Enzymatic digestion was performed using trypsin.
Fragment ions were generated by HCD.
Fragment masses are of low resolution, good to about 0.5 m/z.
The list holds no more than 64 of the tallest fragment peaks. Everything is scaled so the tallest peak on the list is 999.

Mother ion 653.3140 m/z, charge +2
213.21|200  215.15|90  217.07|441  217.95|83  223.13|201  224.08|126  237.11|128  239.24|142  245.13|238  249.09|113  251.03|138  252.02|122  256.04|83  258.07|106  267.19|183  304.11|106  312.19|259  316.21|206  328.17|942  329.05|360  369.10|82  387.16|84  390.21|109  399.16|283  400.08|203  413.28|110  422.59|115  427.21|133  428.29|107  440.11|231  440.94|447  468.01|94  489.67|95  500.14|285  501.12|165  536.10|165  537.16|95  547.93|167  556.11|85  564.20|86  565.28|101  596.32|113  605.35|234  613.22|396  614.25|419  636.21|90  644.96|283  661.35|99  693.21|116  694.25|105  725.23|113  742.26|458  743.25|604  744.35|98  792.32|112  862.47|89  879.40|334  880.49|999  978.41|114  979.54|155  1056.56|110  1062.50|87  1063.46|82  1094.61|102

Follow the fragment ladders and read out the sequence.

The neutral mass of the precursor (m/z 653.3140, 2+) is 1304.613 Da.

Reading the y ions from the C-terminus, with water plus a proton (19.018) as the start:
y2 312.19: +293.17 = a mass that would fit H + R
y3 413.28: +101.09 = T
y4 500.14: +86.86 = S
y5 613.22: +113.08 = L/I
y6 742.26: +129.04 = E
y7 879.40: +137.14 = H
y8 978.41: +99.01 = V
Final y -> MH+: 327.21 = an open gap

From a start of one proton (1.007), the b ions read from the N-terminal end:
b2 213.21: +212.20 = a mass that would fit D + P, or L/I + V
b3 328.17: +114.96 = D
b4 427.21: +99.04 = V
b5 564.20: +136.99 = H
b6 693.21: +129.01 = E

The steps fix {212.20}DVHELST{293.17}, where a mass stands for residues that they leave open. L = Leu or Ile.

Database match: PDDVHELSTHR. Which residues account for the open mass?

Gap 212.20 -> PD (212.080)
Gap 293.17 -> HR (293.160)
Calculated mass 1304.611 Da; observed 1304.613 Da.

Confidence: 99%
Peak assignments: b2 at 213.21, y2 at 312.19, b3 at 328.17, a4 at 399.16, y3 at 413.28, b4 at 427.21, y8(2+) at 489.67, y4 at 500.14, b5 at 564.20, y5 at 613.22, b6 at 693.21, y6 at 742.26, y7 at 879.40, y8 at 978.41